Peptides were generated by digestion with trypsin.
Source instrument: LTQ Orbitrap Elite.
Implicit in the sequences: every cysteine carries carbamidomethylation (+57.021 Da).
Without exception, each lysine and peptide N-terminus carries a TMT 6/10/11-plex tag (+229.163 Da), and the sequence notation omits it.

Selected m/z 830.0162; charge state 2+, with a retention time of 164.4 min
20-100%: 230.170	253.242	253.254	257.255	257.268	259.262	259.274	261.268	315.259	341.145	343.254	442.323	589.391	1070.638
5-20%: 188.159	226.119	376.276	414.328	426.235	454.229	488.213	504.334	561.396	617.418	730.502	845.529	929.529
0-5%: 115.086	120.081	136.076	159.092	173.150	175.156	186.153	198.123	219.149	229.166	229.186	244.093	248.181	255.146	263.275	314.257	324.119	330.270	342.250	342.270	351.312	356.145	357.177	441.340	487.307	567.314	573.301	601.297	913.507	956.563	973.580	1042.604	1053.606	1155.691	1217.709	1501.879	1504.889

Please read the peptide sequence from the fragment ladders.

The precursor sits at m/z 830.0162 with charge 2+, so the neutral mass is 1658.018 Da.

y series from the C-terminal end, starting value H2O + H+ (19.018):
y1 376.276: +357.258 = K(+229.16)
y2 504.334: +128.058 = Q
y3 617.418: +113.084 = L/I
y4 730.502: +113.084 = L/I
y5 845.529: +115.027 = D
y6 973.580: +128.051 = Q
y7 1070.638: +97.058 = P
y8 1217.709: +147.071 = F
Mass difference, last y ion to MH+: 441.32 = possibly L/I + V, after taking off the terminal +229.16

b ladder, read from the N-terminal end, beginning with a proton (1.007):
b1 343.254: +342.247 = L/I with the terminal +229.16
b2 442.323: +99.069 = V
b3 589.391: +147.068 = F
b 929.529: +340.138 = a gap, left open
b 1042.604: +113.075 = L/I
b 1155.691: +113.087 = L/I
Gap from the last b ion to MH+ - H2O: 485.32 = possibly K(+229.16) + Q

The sequence assigned to this spectrum is LVFPQDLLQK, and its computed mass is 1658.017 Da. Caveat: nothing in these steps tells L from I.

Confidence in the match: 0.99
Assignments: immonium F (120.081), cleaved tag (230.170), a(1) (315.259), internal PQD (341.145), b(1) (343.254), internal QDL (357.177), y(1) (376.276), a(2) (414.328), b(2) (442.323), internal PQDL (454.229), internal FPQD (488.213), y(2) (504.334), a(3) (561.396), internal PQDLL (567.314), b(3) (589.391), y(3) (617.418), y(4) (730.502), y(5) (845.529), b(6) (929.529), y(6)-NH3 (956.563), y(6) (973.580), b(7) (1042.604), y(7)-NH3 (1053.606), y(7) (1070.638), b(8) (1155.691), y(8) (1217.709)